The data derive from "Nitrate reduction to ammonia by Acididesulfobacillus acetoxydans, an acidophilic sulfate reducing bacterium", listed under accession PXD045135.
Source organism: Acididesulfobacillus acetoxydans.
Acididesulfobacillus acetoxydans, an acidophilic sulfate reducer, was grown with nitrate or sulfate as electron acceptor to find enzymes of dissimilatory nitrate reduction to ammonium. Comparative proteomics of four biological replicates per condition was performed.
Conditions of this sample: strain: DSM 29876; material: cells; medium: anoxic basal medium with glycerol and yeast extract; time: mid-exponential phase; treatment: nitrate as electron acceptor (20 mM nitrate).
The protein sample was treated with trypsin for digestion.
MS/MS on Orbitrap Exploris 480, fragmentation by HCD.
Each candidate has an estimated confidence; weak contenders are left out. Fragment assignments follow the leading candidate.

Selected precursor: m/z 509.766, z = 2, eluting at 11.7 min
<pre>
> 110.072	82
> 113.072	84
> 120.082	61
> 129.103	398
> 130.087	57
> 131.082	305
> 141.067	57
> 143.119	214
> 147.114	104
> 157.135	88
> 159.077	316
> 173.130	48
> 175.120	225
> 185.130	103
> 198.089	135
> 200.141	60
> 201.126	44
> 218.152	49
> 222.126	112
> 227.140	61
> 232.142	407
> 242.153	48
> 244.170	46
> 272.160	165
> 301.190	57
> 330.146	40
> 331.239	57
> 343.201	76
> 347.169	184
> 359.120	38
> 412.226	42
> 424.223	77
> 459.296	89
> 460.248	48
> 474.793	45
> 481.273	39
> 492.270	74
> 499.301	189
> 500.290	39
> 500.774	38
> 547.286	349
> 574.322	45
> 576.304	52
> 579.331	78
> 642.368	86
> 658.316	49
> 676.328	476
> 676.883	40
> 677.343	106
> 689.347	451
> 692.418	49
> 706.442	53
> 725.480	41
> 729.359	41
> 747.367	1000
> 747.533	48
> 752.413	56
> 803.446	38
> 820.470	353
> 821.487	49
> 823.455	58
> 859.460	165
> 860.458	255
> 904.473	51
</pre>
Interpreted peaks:
y1	175.120
y2	232.142
y3	347.169
y4	460.248
y5	547.286
y6	676.328
y7	747.367
y8	860.458
b2	159.077
b3	272.160
b4	343.201
y3-NH3	330.146
y6-H2O	658.316
y7-H2O	729.359
b2-H2O	141.067
a2	131.082
a3	244.170
internal AI-CO	157.135
internal SI-CO	173.130
internal AI	185.130
internal SI	201.126
Best hit: SAIAESIN(+0.98)GR (prob. 99%)
Mods: deamidation on N8
Calculated monoisotopic mass: 1017.5091 Da
Explained intensity: 52%
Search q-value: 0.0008
From protein: Aminotransferase (DEACI_0575, A0A8S0WNT7)
Residues: 81-90
Species: Acididesulfobacillus acetoxydans
Measured neutral mass: 1017.517 Da